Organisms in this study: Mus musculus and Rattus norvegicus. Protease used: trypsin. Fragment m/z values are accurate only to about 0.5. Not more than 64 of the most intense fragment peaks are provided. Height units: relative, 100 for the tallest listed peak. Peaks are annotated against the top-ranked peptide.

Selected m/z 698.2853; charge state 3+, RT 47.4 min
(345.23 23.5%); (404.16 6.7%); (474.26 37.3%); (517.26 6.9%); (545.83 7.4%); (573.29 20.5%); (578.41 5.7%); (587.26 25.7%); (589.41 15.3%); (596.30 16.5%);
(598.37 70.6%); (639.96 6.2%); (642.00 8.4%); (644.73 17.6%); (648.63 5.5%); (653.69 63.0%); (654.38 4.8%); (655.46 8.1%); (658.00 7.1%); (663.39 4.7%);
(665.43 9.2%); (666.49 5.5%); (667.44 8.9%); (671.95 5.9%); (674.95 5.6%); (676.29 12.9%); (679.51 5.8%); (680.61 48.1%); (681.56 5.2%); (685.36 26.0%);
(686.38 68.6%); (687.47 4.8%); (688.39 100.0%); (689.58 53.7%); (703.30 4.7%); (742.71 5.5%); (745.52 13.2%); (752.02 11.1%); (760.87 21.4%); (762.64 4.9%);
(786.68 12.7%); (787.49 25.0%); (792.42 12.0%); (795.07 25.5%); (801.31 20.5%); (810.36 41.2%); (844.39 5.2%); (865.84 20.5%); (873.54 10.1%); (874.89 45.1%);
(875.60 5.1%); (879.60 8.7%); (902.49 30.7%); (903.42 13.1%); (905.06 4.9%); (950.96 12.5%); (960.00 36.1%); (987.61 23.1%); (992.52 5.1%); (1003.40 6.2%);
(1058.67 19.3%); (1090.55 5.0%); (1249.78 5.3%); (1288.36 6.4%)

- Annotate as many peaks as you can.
  y3 +GLR	345.23
y4 +E	474.26
y5 +V	573.29
y6 +D	688.39
y7 +V	787.49
y8 +D	902.49
y9 +T	1003.40
y12²⁺ +DDD	674.95
y18³⁺	655.46
b10²⁺	545.83
b11²⁺ +T	596.30
b12²⁺ +D	653.69
b13²⁺ +V	703.30
b14²⁺ +D	760.87
b15²⁺ +V	810.36
b16²⁺ +E	874.89
b18²⁺ +GL	960.00
y17-H2O²⁺	905.06
b11-H2O²⁺	587.26
b12-H2O	1288.36
b12-H2O²⁺	644.73
b14-H2O²⁺	752.02
b15-H2O²⁺	801.31
b16-H2O²⁺	865.84
b18-H2O²⁺	950.96
y6 iso1	689.58

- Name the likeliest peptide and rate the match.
  EHGC(cam)SSSDDDTDVDVEGLR [99%]

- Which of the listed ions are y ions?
  y3, y4, y5, y6, y7, y8, y9, y12 and y18.